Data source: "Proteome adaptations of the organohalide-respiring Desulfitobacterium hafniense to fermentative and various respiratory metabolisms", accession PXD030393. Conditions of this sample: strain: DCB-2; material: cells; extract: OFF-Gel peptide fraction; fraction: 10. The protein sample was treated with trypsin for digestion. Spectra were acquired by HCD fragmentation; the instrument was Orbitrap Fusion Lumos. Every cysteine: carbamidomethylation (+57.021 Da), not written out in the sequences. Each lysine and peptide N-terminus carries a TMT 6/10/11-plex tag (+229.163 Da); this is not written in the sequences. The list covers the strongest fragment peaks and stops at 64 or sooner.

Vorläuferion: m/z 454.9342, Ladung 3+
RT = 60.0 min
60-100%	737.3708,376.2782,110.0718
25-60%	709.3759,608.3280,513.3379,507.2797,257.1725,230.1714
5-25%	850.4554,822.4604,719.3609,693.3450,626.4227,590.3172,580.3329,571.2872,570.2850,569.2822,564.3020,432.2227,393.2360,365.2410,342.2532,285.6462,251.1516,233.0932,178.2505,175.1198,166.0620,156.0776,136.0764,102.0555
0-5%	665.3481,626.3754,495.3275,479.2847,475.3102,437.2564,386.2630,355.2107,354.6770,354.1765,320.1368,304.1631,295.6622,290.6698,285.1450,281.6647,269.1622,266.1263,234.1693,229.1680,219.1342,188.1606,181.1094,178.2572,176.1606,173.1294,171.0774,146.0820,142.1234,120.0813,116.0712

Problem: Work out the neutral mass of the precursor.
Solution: It comes to 1361.781 Da, via (m/z − 1.00728) × 3.

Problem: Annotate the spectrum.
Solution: 376.2782 (y1 +K) | 513.3379 (y2 +H) | 257.1725 (y2++) | 626.4227 (y3 +I) | 393.2360 (b1 +Y) | 507.2797 (b2 +N) | 608.3280 (b3 +T) | 737.3708 (b4 +E) | 850.4554 (b5 +I) | 495.3275 (y2-H2O) | 590.3172 (b3-H2O) | 719.3609 (b4-H2O) | 365.2410 (a1) | 479.2847 (a2) | 580.3329 (a3) | 709.3759 (a4) | 822.4604 (a5) | 251.1516 (internal IH) | 102.0555 (immonium E) | 110.0718 (immonium H) | 136.0764 (immonium Y) | 230.1714 (tag ion)

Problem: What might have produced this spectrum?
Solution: YNTEIHK
Confidence: 99%

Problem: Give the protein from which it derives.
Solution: Polyamine aminopropyltransferase (speE, B8FZG7), residues 260 to 266.